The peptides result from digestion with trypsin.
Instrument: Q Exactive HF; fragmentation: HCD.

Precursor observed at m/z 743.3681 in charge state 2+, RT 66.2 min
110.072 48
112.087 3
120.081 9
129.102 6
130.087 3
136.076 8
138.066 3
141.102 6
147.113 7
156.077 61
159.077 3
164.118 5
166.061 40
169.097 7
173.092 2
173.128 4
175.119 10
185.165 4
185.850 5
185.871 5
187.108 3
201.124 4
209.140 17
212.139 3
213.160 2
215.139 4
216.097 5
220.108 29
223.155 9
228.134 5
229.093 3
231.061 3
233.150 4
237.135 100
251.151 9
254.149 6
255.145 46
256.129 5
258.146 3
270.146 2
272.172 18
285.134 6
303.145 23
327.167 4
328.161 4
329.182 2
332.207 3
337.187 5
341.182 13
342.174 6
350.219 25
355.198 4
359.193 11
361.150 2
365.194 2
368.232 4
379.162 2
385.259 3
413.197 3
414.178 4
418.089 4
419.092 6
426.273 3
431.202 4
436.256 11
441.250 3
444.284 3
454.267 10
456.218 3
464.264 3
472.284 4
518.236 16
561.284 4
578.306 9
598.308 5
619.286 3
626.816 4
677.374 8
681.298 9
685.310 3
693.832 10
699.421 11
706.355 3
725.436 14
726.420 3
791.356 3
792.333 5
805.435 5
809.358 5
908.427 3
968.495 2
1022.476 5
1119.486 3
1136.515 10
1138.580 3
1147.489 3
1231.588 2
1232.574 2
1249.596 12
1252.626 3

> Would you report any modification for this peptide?
None to report.

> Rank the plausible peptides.
1. VHINNVQYSQFH (99%)

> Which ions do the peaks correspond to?
ion	m/z
y1	156.077
y2	303.145
y3	431.202
y4	518.236
y5	681.298
y6	809.358
y7	908.427
y8	1022.476
y9	1136.515
y10	1249.596
y11^2	693.832
b2	237.135
b3	350.219
b4	464.264
b5	578.306
b6	677.374
b7	805.435
b8	968.495
y1-H2O	138.066
y2-H2O	285.134
y3-H2O	413.197
y3-NH3	414.178
y6-NH3	792.333
y9-NH3	1119.486
y10-H2O	1231.588
y10-NH3	1232.574
b3-H2O	332.207
b5-NH3	561.284
a2	209.140
internal-SQ	216.097
internal-HI-CO	223.155
internal-IN	228.134
internal-NN	229.093
internal-HI	251.151
internal-NNV	328.161
internal-QYS-H2O	361.150
internal-HIN	365.194
internal-QYS	379.162
internal-NNVQ	456.218
immonium H	110.072
immonium F	120.081
immonium Y	136.076

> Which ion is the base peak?
At m/z 237.135: b2, corresponding to the first 2 residues (VH), charge 1+.

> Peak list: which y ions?
y1, y2, y3, y4, y5, y6, y7, y8, y9, y10 and y11.

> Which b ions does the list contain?
b2, b3, b4, b5, b6, b7 and b8.

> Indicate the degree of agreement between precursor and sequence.
A theoretical m/z of 743.3653 puts the error at +3.8 ppm.